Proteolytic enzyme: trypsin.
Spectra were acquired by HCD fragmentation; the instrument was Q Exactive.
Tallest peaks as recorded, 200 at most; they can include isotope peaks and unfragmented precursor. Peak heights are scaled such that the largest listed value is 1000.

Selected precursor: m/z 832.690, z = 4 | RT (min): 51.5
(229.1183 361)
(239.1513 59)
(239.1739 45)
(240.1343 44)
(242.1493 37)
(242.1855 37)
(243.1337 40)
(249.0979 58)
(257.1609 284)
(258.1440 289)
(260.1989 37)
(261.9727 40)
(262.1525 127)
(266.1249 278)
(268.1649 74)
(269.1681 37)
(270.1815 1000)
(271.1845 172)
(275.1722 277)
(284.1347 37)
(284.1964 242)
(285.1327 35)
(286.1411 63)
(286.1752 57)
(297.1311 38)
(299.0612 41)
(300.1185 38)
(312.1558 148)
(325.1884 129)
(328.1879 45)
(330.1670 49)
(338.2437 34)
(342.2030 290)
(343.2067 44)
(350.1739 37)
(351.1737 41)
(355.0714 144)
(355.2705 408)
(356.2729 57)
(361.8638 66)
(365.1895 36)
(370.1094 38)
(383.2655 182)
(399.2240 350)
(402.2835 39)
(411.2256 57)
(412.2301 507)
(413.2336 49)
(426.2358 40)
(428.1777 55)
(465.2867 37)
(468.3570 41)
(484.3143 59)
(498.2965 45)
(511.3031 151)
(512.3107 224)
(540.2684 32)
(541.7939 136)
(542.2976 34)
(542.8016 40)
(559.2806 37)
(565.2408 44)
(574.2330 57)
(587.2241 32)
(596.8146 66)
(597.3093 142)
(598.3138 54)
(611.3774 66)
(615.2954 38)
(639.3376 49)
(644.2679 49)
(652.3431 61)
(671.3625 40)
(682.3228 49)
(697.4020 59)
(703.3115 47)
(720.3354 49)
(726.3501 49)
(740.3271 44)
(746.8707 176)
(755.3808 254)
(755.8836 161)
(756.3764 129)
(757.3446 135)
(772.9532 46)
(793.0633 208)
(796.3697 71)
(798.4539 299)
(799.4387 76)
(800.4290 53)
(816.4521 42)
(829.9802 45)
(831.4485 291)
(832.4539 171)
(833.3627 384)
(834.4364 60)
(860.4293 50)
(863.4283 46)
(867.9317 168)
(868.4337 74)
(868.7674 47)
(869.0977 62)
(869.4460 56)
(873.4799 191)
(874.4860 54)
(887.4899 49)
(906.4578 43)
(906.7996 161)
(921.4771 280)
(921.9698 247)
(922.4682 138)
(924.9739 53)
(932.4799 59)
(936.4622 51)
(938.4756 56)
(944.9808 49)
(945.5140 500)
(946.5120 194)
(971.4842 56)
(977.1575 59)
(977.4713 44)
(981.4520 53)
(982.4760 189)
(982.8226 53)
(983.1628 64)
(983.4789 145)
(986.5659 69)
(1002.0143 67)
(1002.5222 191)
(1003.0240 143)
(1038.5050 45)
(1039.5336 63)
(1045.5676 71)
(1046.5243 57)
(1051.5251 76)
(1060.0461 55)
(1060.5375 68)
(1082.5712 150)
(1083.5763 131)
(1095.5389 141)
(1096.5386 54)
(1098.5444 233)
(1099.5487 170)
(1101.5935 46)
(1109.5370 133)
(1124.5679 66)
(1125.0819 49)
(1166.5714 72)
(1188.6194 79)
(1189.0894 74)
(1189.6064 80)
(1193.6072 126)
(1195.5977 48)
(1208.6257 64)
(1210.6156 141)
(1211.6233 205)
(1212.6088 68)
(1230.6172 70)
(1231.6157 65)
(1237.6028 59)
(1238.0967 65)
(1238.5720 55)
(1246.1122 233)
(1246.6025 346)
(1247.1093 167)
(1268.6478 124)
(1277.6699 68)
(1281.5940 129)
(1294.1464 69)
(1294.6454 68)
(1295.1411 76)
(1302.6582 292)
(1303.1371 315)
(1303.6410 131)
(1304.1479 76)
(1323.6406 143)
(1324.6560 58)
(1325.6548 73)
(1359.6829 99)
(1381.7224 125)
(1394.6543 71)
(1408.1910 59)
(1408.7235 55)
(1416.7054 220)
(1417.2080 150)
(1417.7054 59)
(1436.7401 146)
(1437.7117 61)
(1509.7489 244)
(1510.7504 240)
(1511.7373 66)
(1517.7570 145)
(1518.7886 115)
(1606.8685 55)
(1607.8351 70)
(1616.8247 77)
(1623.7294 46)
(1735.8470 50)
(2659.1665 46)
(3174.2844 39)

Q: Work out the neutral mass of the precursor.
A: 3326.731 Da, the result of (m/z minus 1.00728) times 4.

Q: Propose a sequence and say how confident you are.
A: LVGILDILDEENRLPQPSDQHFTSVVHQK (0.99)

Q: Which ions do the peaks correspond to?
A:
b3	270.18
y3	412.23
y8	945.51
a4	355.27
int(LD)	229.12
int(GILD)	399.22
y7	798.45
y22 2+	1302.66
int(ILD)	342.20
y2-NH3	258.14
y2-H2O	257.16
int(QH)	266.12
y2	275.17
y13 2+	755.38
y13	1509.75
int(GIL)	284.20
y13 13C	1510.75
y21 2+	1246.11
y24 2+	1416.71
y10 13C	1211.62
y8 13C	946.51
y17 2+	1002.52
b4	383.27
y13-NH3 2+	746.87
b3 13C	271.18
y15 2+	867.93
b24 3+	906.80
y13 2+ 13C	755.88
y4	511.30
y9	1082.57
y24 2+ 13C	1417.21
y17 2+ 13C	1003.02
y10-NH3 2+	597.31
y10	1210.62
y9 2+	541.79
y9 13C	1083.58
y10-NH3	1193.61
b27-NH3 2+	1518.79
b24 2+	1359.68
y22-NH3 2+ 13C2	1295.14
int(SVV-H2O)	268.16
y15 2+ 13C	868.43
y11	1325.65
y28 2+	1607.84
y22-NH3 2+	1294.15
y22-NH3 2+ 13C	1294.65
b6	611.38
y10-H2O 2+	596.81
y21-NH3 2+ 13C	1238.10
y21-NH3 2+	1237.60
y6	697.40
y24 2+ 13C2	1417.71
y24-NH3 2+	1408.19
a4 13C	356.27
int(SVV)	286.18
int(QPSD)	428.18
y3 13C	413.23
int(ILD) 13C	343.21
int(PSDQH)	565.24
y23 3+	906.46
y9 2+ 13C2	542.80
int(PSD)	300.12
a3	242.19
y9 2+ 13C	542.30

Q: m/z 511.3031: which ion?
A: Peak m/z 511.3031 -> y4: the last 4 residues (VHQK), charge 1+.

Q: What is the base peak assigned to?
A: Ion b3 is the peak at m/z 270.1815: the first 3 residues (LVG), charge 1+.

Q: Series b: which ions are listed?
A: b3, b4, b6 and b24.